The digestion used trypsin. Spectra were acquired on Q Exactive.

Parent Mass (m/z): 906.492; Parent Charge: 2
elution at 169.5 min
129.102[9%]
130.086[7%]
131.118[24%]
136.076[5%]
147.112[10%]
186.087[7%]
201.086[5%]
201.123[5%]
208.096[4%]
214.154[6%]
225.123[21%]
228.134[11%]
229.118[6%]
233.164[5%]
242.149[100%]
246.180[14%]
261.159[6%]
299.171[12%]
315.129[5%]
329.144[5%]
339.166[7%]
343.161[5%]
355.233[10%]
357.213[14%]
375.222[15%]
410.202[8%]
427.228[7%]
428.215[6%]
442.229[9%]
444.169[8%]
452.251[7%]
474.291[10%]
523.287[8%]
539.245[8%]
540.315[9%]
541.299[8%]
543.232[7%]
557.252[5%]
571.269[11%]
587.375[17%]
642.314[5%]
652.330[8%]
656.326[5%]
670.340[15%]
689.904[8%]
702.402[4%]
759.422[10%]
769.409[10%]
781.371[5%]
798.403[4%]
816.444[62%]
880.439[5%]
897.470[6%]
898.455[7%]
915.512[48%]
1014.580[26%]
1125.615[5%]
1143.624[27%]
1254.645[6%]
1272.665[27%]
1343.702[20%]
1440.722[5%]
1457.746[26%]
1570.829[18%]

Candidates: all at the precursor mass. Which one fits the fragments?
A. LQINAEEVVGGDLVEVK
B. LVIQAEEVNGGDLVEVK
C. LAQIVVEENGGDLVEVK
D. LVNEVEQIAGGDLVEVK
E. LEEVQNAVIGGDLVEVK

Candidate A: LQINAEEVVGGDLVEVK. Matched fragment ions of the b and y series: 20 for A, 8 for B, 8 for C, 8 for D and 8 for E.

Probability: 99%
Annotated peaks:
| m/z | ion |
|---|---|
| 129.10 | y1-18 |
| 130.09 | y1-17 |
| 147.11 | y1 |
| 186.09 | int(NA) |
| 201.09 | int(AE) |
| 201.12 | int(EV-28) |
| 214.15 | a2 |
| 225.12 | b2-17 |
| 228.13 | int(IN) |
| 229.12 | int(EV) |
| 242.15 | b2 |
| 246.18 | y2 |
| 299.17 | int(INA) |
| 315.13 | int(NAE) |
| 329.14 | int(VGGD) |
| 343.16 | int(GGDL) |
| 355.23 | b3 |
| 357.21 | y3-18 |
| 375.22 | y3 |
| 427.23 | int(QINA) |
| 428.22 | int(INAE) |
| 444.17 | int(NAEE) |
| 452.25 | b4-17 |
| 474.29 | y4 |
| 523.29 | b5-17 |
| 540.32 | b5 |
| 587.38 | y5 |
| 652.33 | b6-17 |
| 702.40 | y6 |
| 759.42 | y7 |
| 781.37 | b7-17 |
| 798.40 | b7 |
| 816.44 | y8 |
| 880.44 | b8-17 |
| 897.47 | b8 |
| 915.51 | y9 |
| 1014.58 | y10 |
| 1125.62 | y11-18 |
| 1143.62 | y11 |
| 1254.65 | y12-18 |
| 1272.67 | y12 |
| 1343.70 | y13 |
| 1440.72 | y14-17 |
| 1457.75 | y14 |
| 1570.83 | y15 |